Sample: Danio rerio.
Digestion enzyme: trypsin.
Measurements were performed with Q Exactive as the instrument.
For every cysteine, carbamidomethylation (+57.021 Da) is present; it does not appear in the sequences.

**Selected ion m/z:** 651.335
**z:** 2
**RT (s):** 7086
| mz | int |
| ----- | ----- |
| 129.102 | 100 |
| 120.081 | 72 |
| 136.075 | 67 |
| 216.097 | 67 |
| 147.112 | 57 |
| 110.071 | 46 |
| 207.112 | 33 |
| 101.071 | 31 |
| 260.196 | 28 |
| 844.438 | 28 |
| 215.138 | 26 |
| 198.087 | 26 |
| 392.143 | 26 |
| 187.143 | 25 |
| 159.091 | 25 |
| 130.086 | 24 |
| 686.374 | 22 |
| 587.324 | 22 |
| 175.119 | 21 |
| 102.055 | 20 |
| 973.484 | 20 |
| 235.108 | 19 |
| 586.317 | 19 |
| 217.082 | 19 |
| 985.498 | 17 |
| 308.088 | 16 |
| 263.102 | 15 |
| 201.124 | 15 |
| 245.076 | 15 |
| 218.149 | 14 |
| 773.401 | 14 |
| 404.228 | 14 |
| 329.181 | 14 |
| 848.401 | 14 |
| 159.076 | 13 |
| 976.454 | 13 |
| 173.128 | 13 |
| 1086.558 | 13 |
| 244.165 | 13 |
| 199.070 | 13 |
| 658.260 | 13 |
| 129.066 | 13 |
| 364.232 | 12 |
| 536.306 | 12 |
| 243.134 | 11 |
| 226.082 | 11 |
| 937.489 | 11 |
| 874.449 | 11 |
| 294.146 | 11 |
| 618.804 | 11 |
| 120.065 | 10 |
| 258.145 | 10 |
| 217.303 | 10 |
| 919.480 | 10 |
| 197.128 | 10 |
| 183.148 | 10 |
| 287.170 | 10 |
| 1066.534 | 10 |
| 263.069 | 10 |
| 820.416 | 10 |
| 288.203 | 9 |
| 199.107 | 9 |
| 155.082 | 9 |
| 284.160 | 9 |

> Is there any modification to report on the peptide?
No.

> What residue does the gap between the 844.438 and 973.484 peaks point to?
Spacing 129.046 -> glutamate (E), residue mass 129.043.

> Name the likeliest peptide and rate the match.
GASIETEIADPAK, 99%

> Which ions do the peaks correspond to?
  147.11 y_1
  218.15 y_2
  844.44 y_8
  973.48 y_9
  1086.56 y_10
  129.07 b_2
  216.10 b_3
  329.18 b_4
  129.10 y_1-H2O
  130.09 y_1-NH3
  201.12 y_2-NH3
  198.09 b_3-H2O
  101.07 a_2
  102.06 Imm-E

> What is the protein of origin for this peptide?
SANT and BTB domain regulator of class switch recombination (sanbr, E7EXN1), residues 141 to 153.

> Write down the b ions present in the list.
b2, b3 and b4.

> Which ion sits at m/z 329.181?
Identity of m/z 329.181: b_4 - the first 4 residues (GASI), charge 1+.